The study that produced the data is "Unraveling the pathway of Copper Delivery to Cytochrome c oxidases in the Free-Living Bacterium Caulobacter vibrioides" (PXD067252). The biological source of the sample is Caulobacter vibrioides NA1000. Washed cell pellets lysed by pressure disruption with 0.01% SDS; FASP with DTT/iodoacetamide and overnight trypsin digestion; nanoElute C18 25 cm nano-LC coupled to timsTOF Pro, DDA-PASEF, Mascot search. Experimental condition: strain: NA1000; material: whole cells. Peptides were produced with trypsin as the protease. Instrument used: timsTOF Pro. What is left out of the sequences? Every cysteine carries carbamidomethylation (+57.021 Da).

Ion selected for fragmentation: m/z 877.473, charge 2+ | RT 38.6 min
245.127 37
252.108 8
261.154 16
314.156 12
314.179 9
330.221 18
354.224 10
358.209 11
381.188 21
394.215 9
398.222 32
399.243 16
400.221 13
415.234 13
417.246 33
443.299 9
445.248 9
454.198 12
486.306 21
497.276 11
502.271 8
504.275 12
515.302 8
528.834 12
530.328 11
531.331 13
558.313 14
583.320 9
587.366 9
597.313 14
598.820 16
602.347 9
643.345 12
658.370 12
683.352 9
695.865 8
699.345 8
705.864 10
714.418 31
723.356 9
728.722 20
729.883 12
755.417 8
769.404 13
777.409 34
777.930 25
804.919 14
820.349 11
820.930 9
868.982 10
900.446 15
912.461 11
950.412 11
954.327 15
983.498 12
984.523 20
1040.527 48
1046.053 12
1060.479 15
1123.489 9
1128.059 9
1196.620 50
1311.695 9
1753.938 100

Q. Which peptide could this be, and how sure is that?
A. LSPFIGVGAGTAWVHNK
Assignment confidence: 0.99
Next best: none

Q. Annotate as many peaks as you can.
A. y2 = 261.154; y3-NH3 = 381.188; y3 = 398.222; int PFIG = 415.234; a4 = 417.246; b4 = 445.248; y4 = 497.276; y12^2 = 598.820; y5 = 683.352; b7 = 714.418; y15^2 = 777.409; y16^2 = 820.930; y8 = 912.461; y9 = 983.498; y10 = 1040.527; y12 = 1196.620; precursor = 1753.938

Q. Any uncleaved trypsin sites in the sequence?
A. The peptide contains none.

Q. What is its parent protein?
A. Peptidoglycan-associated outer membrane lipoprotein (CCNA_00784, A0A0H3C7T2), residues 144 to 160.

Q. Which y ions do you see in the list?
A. y2, y3, y4, y5, y8, y9, y10, y12, y15 and y16.